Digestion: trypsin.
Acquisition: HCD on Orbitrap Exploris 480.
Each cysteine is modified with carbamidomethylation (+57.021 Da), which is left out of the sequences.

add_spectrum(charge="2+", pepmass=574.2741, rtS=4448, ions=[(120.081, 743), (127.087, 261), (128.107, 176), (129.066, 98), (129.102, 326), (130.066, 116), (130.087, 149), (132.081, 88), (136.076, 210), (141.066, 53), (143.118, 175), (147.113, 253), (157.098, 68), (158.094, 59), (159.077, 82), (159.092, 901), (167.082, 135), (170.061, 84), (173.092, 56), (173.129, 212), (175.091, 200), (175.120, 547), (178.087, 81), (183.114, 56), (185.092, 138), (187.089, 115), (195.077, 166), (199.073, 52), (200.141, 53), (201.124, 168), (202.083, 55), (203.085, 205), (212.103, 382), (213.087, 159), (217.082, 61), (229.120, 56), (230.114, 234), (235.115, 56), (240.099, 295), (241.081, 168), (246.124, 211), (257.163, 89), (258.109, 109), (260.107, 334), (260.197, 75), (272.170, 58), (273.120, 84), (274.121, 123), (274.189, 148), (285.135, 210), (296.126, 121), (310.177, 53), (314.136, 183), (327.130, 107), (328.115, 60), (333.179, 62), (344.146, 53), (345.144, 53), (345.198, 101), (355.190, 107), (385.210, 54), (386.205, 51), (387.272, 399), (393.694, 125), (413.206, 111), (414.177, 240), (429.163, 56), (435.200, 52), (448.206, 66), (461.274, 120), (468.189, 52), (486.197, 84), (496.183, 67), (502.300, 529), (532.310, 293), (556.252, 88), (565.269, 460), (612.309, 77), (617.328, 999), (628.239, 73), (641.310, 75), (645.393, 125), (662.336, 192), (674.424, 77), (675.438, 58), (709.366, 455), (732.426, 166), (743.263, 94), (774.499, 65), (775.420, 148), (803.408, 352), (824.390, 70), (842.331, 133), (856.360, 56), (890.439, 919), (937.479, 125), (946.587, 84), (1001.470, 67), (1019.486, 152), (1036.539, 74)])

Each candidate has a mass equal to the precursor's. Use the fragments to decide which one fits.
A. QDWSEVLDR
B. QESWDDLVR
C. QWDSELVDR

QESWDDLVR, candidate B. b and y ions matched to peaks: 3 for A, 10 for B and 3 for C.

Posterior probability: 99%
Peak annotations: 175.120 is y(1), 274.189 is y(2), 387.272 is y(3), 502.300 is y(4), 617.328 is y(5), 803.408 is y(6), 890.439 is y(7), 1019.486 is y(8), 258.109 is b(2), 345.144 is b(3), 158.094 is y(1)-17, 257.163 is y(2)-17, 393.694 is y(6)-17^2, 1001.470 is y(8)-18, 240.099 is b(2)-18, 241.081 is b(2)-17, 327.130 is b(3)-18, 328.115 is b(3)-17, 628.239 is b(5)-18, 743.263 is b(6)-18, 230.114 is a(2), 565.269 is prec-18^2, 199.073 is ES-18 internal, 201.124 is DL-28 internal, 217.082 is ES internal, 229.120 is DL internal, 246.124 is SW-28 internal, 274.121 is SW internal, 344.146 is DDL internal, 159.092 is imm. W
Probably mixed in: AMGIPSEVLDPHEAQK (3+), giving 147.113 is y(1), 203.085 is b(2), 260.107 is b(3), 612.309 is y(5), 709.366 is y(6), 824.390 is y(7), 937.479 is y(8)